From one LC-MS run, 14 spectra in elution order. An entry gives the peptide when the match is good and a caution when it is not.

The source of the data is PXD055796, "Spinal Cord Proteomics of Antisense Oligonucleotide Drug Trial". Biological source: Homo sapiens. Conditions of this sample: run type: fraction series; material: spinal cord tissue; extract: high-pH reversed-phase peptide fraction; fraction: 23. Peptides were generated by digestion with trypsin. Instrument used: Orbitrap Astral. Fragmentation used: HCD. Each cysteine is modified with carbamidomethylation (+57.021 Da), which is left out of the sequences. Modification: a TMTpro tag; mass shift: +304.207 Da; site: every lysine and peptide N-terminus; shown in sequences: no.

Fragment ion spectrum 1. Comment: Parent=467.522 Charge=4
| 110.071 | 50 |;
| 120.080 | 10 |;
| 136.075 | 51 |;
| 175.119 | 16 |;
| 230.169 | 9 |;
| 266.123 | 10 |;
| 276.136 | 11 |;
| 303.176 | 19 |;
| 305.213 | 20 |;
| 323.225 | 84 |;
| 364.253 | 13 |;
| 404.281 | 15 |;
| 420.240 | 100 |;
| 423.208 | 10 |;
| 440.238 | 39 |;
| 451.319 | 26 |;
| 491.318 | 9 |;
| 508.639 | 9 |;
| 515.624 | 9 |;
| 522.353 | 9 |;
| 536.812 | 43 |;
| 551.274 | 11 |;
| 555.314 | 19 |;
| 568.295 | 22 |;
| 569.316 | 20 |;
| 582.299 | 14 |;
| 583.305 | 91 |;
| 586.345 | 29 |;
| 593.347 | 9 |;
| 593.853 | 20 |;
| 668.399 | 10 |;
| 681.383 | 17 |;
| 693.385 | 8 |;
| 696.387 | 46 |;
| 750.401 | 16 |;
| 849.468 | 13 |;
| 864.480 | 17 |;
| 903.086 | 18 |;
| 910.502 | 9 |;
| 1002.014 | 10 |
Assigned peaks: {"imm. H": 110.071, "imm. F": 120.080, "y1": 175.119, "y4-NH3++": 276.136, "y2": 303.176, "tag ion": 305.213, "y3-NH3": 423.208, "y3": 440.238, "y4-NH3": 551.274, "y4": 568.295, "b7++": 593.853, "y5": 681.383}
Candidates:
1) FSQRIHLIQHQR: 90%

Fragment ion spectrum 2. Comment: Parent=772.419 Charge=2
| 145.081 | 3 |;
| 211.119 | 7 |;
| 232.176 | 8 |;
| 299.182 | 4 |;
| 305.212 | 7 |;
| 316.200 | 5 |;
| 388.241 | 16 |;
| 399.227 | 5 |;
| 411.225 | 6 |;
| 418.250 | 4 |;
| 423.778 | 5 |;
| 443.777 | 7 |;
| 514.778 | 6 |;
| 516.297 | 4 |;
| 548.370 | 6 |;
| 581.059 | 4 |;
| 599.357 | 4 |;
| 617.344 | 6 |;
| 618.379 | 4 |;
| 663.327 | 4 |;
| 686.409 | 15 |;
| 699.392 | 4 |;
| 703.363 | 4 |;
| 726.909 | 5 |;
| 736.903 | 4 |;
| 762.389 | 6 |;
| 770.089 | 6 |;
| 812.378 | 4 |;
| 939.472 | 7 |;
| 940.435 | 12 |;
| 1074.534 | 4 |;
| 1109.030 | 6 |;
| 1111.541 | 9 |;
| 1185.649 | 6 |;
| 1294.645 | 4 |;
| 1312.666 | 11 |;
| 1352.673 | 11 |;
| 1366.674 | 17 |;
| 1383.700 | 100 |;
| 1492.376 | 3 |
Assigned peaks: none made
Candidates: unknown

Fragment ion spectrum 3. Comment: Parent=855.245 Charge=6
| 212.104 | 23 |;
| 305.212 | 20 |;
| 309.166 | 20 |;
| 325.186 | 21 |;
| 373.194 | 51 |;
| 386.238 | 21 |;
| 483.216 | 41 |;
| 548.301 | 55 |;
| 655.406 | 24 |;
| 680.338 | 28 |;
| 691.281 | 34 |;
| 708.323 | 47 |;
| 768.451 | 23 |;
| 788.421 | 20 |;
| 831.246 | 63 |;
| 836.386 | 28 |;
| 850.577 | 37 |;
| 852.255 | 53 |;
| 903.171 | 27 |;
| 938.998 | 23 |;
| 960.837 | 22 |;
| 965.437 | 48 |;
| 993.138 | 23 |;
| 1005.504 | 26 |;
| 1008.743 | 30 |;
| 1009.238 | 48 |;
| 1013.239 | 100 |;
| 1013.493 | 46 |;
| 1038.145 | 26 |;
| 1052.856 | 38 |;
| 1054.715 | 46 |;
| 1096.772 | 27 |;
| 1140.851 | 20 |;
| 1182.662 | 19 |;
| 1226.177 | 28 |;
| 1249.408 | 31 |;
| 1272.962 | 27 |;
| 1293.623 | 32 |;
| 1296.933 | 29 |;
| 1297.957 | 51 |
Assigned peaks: none made
Candidates: not identified

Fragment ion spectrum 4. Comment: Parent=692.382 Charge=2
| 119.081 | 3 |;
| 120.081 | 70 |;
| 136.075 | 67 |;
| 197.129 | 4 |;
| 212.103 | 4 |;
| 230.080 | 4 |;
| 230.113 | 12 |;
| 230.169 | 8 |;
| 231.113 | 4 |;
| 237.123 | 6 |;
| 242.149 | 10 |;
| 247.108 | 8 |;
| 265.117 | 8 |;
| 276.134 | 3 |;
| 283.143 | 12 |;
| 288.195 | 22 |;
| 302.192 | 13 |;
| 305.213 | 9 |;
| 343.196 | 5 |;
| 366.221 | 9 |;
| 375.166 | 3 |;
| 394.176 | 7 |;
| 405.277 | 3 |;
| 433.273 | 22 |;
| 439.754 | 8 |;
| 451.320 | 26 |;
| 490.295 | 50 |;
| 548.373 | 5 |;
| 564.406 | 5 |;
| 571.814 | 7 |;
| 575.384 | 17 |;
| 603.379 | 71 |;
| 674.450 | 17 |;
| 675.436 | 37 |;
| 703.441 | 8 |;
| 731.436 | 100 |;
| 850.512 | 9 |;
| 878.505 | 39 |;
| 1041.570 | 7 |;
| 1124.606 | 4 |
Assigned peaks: none made
Candidates: no confident match

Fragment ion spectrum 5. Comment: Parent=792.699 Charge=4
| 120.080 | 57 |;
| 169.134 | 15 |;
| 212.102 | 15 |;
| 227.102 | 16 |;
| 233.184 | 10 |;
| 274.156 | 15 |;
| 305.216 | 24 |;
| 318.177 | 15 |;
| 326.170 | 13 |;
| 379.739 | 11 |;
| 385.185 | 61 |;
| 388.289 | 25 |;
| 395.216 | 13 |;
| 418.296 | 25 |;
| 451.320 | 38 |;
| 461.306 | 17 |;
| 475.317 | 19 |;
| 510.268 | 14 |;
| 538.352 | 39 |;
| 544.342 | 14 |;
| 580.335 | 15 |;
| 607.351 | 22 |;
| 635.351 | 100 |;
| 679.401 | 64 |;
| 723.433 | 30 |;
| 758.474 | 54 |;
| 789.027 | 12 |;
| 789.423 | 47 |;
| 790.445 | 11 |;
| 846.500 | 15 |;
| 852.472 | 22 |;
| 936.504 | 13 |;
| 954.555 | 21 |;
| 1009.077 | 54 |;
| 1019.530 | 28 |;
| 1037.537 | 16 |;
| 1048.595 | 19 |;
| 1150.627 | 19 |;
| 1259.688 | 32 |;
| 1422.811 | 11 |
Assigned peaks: none made
Candidates: no reliable match

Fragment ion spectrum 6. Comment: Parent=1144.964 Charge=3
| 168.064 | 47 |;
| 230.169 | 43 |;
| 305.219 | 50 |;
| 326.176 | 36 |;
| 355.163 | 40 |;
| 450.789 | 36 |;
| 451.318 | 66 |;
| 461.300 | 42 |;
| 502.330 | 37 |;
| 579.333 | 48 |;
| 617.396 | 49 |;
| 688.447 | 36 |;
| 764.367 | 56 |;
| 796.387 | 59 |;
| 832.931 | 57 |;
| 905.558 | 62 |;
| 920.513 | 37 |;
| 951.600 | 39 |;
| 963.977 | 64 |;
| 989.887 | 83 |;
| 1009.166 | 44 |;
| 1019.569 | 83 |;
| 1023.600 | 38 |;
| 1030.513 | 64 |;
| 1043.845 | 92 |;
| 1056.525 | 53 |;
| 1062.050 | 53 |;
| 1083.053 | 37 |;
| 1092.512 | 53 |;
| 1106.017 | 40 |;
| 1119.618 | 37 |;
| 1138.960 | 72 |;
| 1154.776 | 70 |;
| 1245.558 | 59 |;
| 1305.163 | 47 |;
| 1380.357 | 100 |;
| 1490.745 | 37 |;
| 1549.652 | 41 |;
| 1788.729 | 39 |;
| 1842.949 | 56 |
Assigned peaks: {"y1": 451.318, "b3": 617.396, "y11++": 905.558, "b13-H2O++": 1019.569, "precursor-H2O+++": 1138.960, "b18-NH3++": 1305.163}
Candidates:
1) AIQLTYNPDESSKPNMIDAATLK: 30%

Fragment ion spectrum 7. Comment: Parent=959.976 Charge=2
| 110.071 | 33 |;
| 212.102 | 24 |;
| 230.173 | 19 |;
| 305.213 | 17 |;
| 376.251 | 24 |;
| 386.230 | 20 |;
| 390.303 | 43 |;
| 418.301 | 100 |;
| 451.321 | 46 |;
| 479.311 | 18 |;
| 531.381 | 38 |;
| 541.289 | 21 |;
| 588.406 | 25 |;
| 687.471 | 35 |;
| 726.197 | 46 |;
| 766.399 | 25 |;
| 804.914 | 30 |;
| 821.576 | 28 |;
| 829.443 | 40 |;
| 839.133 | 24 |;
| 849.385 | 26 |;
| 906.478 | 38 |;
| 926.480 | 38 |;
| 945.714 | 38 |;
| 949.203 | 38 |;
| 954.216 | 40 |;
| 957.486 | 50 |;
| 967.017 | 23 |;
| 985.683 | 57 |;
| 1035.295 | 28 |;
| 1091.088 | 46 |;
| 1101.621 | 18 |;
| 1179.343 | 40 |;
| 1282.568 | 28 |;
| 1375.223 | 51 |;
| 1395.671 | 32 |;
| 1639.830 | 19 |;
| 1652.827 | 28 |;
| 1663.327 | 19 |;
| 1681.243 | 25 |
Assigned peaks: none made
Candidates: unknown

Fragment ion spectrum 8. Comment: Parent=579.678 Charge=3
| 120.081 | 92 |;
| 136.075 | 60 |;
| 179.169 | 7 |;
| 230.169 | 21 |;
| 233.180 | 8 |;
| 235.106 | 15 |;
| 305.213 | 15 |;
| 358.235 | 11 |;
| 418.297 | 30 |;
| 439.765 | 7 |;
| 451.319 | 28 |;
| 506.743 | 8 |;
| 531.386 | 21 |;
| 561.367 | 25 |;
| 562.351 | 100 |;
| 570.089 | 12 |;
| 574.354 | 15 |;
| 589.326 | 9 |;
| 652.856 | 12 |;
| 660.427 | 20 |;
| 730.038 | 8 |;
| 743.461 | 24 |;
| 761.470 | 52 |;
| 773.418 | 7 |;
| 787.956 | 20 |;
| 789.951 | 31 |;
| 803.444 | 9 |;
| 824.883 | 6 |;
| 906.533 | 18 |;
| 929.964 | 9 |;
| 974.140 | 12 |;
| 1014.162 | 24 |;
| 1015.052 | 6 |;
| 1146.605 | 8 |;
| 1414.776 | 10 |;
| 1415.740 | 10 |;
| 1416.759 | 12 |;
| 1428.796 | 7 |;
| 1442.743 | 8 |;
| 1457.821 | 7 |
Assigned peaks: none made
Candidates: none found

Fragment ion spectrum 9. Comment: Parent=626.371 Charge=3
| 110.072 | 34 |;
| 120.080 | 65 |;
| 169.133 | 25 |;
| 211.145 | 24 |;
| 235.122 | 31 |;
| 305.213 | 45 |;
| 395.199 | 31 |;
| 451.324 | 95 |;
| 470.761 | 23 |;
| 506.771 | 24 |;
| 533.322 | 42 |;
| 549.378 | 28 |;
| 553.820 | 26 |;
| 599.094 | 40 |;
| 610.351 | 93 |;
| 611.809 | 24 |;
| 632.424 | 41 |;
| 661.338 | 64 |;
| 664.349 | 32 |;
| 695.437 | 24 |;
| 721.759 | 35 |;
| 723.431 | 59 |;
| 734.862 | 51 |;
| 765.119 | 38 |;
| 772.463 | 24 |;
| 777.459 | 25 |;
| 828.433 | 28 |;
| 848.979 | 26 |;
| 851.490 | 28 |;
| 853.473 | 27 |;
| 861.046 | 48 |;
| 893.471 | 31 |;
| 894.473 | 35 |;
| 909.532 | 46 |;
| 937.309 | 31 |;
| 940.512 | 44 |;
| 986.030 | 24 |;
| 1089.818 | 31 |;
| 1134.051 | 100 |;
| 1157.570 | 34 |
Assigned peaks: {"imm. F": 120.080, "tag ion": 305.213, "y1": 451.324, "y7-H2O++": 533.322, "b3": 610.351, "a4": 695.437, "b4": 723.431, "b6": 851.490, "y5-H2O": 909.532}
Candidates:
1) AYALAGVSFEIK: 35%

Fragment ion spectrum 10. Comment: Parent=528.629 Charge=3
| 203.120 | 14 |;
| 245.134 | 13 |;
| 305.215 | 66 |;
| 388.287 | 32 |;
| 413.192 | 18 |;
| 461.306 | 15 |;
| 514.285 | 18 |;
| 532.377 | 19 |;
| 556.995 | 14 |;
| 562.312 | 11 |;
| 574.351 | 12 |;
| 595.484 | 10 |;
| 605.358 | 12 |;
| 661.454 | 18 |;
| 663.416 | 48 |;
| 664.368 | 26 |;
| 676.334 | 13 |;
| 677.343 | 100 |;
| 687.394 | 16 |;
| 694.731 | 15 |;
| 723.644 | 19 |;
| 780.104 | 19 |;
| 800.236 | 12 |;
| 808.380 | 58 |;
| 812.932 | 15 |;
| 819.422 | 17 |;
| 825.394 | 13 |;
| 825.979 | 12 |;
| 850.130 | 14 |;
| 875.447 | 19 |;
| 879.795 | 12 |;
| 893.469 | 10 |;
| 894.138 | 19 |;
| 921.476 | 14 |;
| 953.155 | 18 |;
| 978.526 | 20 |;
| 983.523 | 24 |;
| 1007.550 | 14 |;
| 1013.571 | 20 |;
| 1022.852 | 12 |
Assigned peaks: none made
Candidates: unknown

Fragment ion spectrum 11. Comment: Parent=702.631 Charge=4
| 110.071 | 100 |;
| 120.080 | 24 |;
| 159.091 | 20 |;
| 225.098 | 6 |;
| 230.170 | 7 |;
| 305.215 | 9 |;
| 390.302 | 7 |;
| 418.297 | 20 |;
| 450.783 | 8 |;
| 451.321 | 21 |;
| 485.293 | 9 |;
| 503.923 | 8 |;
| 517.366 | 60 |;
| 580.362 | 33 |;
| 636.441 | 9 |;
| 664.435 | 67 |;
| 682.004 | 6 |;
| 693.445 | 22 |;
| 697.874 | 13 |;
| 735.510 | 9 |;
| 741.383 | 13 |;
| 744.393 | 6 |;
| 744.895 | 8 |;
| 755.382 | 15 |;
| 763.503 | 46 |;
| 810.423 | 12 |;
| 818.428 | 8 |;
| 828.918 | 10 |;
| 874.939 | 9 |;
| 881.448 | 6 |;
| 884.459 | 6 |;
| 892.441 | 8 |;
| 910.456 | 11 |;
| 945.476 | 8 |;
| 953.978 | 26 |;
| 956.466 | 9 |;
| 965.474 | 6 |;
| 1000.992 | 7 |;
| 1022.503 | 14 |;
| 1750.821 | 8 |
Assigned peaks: none made
Candidates: no peptide assigned

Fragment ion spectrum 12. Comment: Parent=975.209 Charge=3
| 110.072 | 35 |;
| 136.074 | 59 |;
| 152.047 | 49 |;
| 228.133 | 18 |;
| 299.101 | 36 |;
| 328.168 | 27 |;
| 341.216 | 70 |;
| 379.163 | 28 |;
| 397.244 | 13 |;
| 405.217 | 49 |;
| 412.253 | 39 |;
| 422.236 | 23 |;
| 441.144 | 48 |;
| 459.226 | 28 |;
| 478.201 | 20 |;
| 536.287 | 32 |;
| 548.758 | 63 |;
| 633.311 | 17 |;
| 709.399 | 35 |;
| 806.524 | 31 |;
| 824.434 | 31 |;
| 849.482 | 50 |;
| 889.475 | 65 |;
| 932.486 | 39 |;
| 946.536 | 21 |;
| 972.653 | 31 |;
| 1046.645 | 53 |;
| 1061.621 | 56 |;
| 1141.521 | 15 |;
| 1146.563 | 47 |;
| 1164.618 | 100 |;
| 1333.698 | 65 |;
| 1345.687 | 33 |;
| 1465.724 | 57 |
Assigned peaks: none made
Candidates: no peptide assigned

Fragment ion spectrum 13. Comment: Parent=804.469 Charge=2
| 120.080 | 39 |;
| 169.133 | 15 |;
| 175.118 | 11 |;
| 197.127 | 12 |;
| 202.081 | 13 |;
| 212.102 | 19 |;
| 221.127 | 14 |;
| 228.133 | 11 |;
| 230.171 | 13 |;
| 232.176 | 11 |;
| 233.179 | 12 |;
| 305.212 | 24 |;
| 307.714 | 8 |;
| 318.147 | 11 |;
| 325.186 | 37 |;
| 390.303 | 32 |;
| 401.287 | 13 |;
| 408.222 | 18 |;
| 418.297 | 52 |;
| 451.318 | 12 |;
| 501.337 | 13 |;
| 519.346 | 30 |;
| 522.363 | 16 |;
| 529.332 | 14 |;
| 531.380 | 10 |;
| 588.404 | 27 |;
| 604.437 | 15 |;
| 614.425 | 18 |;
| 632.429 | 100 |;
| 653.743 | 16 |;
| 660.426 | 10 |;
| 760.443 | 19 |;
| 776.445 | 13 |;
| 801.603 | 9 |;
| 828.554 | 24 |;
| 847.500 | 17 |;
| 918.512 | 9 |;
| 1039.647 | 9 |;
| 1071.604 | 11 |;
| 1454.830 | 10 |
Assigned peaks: none made
Candidates: unknown

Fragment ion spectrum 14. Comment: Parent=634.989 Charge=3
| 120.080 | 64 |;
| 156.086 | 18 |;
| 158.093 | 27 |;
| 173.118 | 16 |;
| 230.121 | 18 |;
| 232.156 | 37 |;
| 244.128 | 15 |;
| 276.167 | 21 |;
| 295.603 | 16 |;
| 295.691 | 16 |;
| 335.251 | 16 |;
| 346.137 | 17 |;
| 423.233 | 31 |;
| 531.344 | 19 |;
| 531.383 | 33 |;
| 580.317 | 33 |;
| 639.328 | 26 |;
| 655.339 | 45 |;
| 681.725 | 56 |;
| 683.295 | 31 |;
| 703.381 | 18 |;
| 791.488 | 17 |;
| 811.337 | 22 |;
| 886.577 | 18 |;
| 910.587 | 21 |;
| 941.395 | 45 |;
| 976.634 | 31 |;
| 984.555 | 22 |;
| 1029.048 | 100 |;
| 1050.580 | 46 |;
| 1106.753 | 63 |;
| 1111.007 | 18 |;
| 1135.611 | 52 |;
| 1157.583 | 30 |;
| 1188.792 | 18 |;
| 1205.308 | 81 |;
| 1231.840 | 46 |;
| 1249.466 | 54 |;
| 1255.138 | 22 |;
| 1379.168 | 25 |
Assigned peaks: none made
Candidates: no peptide assigned